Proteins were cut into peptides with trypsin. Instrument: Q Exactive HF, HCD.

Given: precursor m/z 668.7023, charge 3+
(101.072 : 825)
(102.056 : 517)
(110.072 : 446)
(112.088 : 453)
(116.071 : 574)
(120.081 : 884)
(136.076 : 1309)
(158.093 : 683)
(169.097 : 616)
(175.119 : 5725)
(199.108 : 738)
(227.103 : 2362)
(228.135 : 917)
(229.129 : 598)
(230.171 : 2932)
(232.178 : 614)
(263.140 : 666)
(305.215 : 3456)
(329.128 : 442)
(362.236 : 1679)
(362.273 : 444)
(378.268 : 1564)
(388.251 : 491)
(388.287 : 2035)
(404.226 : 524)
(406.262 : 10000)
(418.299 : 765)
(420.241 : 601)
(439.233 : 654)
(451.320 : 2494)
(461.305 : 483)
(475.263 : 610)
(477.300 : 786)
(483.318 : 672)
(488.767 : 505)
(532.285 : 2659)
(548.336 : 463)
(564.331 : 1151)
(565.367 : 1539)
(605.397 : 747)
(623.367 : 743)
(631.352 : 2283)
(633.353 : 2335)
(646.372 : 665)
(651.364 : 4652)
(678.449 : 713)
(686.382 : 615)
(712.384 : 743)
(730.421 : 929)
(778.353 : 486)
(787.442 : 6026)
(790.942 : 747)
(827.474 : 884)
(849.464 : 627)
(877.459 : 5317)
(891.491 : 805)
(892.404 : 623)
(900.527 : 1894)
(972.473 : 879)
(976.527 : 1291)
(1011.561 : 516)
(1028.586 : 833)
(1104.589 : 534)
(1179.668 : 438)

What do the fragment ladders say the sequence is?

The precursor at m/z 668.7023 with charge 3+ has a neutral mass of 2003.085 Da.

In the y series, reading runs from the C-terminus and begins at water plus a proton (19.018):
y1 175.119: +156.101 = R
y(n) 404.226: +229.107 = possibly Q + T (order not shown)
y(n) 475.263: +71.037 = A
y(n) 532.285: +57.022 = G
y(n) 631.352: +99.067 = V
y(n) 730.421: +99.069 = V
y(n) 787.442: +57.021 = G
y(n) 900.527: +113.085 = L/I
y(n) 1028.586: +128.059 = Q
Gap between the last y ion and the whole peptide (MH+): 975.51 = an unread stretch

The b ladder begins at 1.007 (a proton) and is read from the N-terminus:
b1 406.262: +405.255 = T with the terminal +304.21
b2 477.300: +71.038 = A
b3 564.331: +87.031 = S
b4 651.364: +87.033 = S
b6 877.459: +226.095 = possibly E + P (order not shown)
b7 976.527: +99.068 = V
b8 1104.589: +128.062 = Q

Combined: (+304.21)-TASS<gap 226.095>VQLGVVGA<gap 229.107>R. These steps give only the mass of each gap. Leu and Ile weigh the same, so both are written L.

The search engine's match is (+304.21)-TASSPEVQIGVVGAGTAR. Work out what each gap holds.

PE weighs 226.095, for the gap of 226.095.
GTA weighs 229.106, for the gap of 229.107.
The peptide's calculated mass is 2003.097 Da.

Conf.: fairly confident
Peak assignments:
ion	m/z
imm(Q)	101.072
imm(E)	102.056
imm(R-NH3)	112.088
y1-NH3	158.093
y1	175.119
int PE-CO	199.108
int PE	227.103
int VQ	228.135
y2-NH3	229.129
tag ion	305.215
a1	378.268
y4	404.226
b1	406.262
y5	475.263
b2	477.300
y6	532.285
b3	564.331
a4	623.367
y7	631.352
b4-H2O	633.353
b4	651.364
y15-NH3^2	712.384
y8	730.421
y9	787.442
a6	849.464
b6	877.459
y10	900.527
b7	976.527
y11-NH3	1011.561
y11	1028.586
b8	1104.589